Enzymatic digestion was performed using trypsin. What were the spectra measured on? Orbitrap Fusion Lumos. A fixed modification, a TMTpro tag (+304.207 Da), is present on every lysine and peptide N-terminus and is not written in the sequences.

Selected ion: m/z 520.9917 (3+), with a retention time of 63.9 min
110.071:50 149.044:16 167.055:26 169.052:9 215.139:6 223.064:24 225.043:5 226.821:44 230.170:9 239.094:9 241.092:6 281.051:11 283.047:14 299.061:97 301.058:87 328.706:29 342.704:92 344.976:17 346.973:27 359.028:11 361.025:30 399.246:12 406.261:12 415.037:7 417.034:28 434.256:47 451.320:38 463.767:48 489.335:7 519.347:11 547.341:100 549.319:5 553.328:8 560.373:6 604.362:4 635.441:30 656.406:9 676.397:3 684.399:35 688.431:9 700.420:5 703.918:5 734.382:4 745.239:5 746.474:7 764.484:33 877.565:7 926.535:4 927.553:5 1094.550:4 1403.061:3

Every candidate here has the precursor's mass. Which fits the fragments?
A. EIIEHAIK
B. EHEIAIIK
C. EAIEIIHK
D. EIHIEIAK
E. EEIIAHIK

D, peptide EIHIEIAK.

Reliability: almost certain
Explained peaks: 451.320: y1, 635.441: y3, 764.484: y4, 877.565: y5, 434.256: b1, 547.341: b2, 684.399: b3, 342.704: b3 2+, 399.246: b4 2+, 926.535: b5, 463.767: b5 2+, 746.474: y4-H2O, 406.261: a1, 519.347: a2, 656.406: a3, 110.071: imm H